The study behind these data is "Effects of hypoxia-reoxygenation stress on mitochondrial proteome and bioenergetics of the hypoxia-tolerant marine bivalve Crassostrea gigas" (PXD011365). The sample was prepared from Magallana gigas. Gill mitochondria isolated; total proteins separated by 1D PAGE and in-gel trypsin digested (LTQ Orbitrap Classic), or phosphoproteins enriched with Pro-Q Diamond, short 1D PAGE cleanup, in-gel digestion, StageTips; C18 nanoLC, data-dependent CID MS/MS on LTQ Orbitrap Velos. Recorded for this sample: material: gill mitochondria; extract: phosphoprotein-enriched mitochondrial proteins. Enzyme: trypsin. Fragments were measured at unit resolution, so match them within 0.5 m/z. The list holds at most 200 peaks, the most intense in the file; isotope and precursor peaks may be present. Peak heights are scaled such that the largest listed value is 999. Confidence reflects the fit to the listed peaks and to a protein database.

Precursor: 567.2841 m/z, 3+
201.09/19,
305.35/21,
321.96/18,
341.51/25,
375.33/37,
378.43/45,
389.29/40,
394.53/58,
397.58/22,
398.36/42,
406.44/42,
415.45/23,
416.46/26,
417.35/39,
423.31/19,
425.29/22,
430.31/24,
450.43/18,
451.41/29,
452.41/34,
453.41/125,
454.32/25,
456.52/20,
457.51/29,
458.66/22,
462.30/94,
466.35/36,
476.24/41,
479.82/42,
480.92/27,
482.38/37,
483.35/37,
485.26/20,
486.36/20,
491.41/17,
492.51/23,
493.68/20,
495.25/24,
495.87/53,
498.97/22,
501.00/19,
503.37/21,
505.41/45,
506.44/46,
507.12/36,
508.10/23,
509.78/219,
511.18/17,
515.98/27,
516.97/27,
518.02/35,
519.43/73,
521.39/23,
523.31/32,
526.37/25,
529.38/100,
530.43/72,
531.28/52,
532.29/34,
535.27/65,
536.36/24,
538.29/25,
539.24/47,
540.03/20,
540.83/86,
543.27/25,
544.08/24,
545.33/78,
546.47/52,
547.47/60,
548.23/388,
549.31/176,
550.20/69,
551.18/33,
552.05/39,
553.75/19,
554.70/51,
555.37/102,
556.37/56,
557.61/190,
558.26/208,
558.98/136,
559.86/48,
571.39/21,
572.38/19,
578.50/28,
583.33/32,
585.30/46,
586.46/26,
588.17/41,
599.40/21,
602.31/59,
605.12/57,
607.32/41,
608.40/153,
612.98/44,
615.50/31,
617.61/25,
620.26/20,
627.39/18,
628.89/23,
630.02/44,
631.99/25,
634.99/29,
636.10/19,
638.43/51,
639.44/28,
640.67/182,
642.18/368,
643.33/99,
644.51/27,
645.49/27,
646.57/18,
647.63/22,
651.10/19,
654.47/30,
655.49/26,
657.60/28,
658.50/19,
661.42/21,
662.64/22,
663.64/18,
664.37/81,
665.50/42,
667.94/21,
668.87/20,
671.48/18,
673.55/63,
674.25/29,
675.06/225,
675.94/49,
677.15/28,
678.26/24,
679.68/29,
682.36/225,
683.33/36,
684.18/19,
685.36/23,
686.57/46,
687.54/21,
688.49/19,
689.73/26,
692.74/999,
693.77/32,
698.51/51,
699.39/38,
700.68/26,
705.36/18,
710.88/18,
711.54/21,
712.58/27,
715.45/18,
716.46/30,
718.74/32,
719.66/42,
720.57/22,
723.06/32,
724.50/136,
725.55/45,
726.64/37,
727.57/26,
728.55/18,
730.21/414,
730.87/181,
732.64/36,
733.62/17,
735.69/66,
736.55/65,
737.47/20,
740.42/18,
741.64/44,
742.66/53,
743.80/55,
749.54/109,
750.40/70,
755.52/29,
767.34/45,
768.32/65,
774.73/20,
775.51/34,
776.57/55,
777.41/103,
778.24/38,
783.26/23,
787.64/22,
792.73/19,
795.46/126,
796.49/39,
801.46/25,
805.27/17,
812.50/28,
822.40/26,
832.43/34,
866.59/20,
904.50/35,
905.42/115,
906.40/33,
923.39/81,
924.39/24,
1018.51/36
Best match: FAEQMGIQLFETSAK
ID confidence: 99%
Theoretical neutral mass: 1698.8287 Da
Precursor mass error: +1.0 ppm
Share of listed intensity explained: 12%
Bonds covered: 6 of 14
Protein match: Ras-related protein Rab-35 (A0A8W8KBX5)
Position in protein: 138-152
Protein's organism: Magallana gigas
Explained peaks:
- 453.41: b8 2+ or y8-H2O 2+
- 462.30: y8 2+
- 476.24: b4
- 509.78: b9 2+ or y9-H2O 2+
- 535.27: y5
- 536.36: y5 13C
- 607.32: b5
- 664.37: b6 or y6-H2O
- 682.36: y6
- 683.33: y6 13C
- 795.46: y7
- 796.49: y7 13C
- 905.42: b8
- 906.40: b8 13C
- 923.39: y8
- 924.39: y8 13C